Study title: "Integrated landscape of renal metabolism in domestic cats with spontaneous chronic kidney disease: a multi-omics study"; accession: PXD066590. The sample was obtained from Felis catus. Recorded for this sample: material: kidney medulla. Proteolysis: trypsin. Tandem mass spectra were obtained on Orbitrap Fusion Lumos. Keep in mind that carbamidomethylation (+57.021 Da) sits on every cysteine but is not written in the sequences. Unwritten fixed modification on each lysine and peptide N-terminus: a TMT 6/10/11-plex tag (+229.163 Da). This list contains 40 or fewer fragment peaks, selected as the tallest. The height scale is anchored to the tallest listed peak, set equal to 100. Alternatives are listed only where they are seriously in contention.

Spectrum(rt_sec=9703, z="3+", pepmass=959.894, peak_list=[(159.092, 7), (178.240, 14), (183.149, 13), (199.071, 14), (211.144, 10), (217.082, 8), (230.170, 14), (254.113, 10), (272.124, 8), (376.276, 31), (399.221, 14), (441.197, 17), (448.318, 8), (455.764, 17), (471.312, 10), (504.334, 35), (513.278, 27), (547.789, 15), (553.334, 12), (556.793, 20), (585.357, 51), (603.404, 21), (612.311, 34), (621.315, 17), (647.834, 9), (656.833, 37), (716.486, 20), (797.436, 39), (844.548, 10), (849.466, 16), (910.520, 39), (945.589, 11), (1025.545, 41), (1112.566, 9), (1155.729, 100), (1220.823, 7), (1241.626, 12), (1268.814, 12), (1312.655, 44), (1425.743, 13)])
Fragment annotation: internal LP-CO at 183.149 | internal SE-H2O at 199.071 | internal LP at 211.144 | internal SE at 217.082 | whole tag at 230.170 | y1 at 376.276 | internal PDLD at 441.197 | b2 at 471.312 | y2 at 504.334 | internal PLTQL at 553.334 | b3 at 585.357 | y3 at 603.404 | y4 at 716.486 | b5 at 797.436 | y5 at 844.548 | b6 at 910.520 | y6 at 945.589 | b7 at 1025.545 | y8 at 1155.729 | b9 at 1241.626 | y9 at 1268.814 | b10 at 1312.655 | b11 at 1425.743
Call: LQNPDLDSEALLALPLTQLVQK
Confidence in the match: firm
Next best: none
Modifications: only the fixed ones
Explained intensity: 68%
Backbone bonds with an ion: 16 of 21
Taxon: Felis catus
Observed mass: 2876.660 Da